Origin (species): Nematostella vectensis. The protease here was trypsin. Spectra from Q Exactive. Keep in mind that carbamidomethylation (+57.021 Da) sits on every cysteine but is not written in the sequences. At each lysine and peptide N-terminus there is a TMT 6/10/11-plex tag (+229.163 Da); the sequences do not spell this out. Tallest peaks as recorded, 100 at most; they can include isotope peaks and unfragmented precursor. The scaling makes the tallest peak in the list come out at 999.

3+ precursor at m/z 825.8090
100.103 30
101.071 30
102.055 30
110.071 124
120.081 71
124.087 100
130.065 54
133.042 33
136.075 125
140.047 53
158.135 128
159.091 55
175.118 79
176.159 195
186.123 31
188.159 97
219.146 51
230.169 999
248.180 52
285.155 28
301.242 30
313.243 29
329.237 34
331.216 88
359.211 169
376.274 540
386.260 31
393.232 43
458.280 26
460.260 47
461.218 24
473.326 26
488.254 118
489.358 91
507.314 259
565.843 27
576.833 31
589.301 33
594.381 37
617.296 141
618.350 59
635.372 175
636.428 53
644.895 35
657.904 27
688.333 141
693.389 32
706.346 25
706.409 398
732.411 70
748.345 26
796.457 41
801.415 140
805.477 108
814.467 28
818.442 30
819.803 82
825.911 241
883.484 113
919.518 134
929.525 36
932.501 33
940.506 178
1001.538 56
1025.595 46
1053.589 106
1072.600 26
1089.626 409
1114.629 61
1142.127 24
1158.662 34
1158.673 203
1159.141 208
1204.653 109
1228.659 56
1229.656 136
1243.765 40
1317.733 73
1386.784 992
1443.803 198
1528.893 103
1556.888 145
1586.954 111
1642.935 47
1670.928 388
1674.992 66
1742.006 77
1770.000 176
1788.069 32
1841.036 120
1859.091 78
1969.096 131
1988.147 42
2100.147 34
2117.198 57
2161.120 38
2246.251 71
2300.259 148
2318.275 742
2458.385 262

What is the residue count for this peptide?
Residues: 16.

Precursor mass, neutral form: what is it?
Applying (m/z − 1.00728) × 3 yields 2474.405 Da.

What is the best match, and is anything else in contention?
{"EEEAIKLDGLNVAQMK": 0.99}

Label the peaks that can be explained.
101.071 -> Q immonium, 102.055 -> E immonium, 230.169 -> cleaved tag, 285.155 -> internal-GLN, 331.216 -> a1, 359.211 -> b1, 376.274 -> y1, 460.260 -> y6(2+), 488.254 -> b2, 507.314 -> y2, 589.301 -> a3, 617.296 -> b3, 618.350 -> y3-17, 635.372 -> y3, 688.333 -> b4, 706.409 -> y4, 801.415 -> b5, 805.477 -> y5, 819.803 -> precursor-18(3+), 919.518 -> y6, 1072.600 -> y8-17, 1089.626 -> y8, 1158.673 -> b6, 1204.653 -> y9, 1317.733 -> y10, 1386.784 -> b8, 1443.803 -> b9, 1528.893 -> a10, 1556.888 -> b10, 1642.935 -> a11, 1670.928 -> b11, 1674.992 -> y11, 1742.006 -> a12, 1770.000 -> b12, 1788.069 -> y12, 1841.036 -> b13, 1969.096 -> b14, 1988.147 -> y14, 2100.147 -> b15, 2117.198 -> y15

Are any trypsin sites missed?
After K6; 1 in total.

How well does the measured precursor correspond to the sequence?
Compared with the calculated m/z (825.8080), the error amounts to +1.2 ppm.

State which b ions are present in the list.
b1, b2, b3, b4, b5, b6, b8, b9, b10, b11, b12, b13, b14 and b15.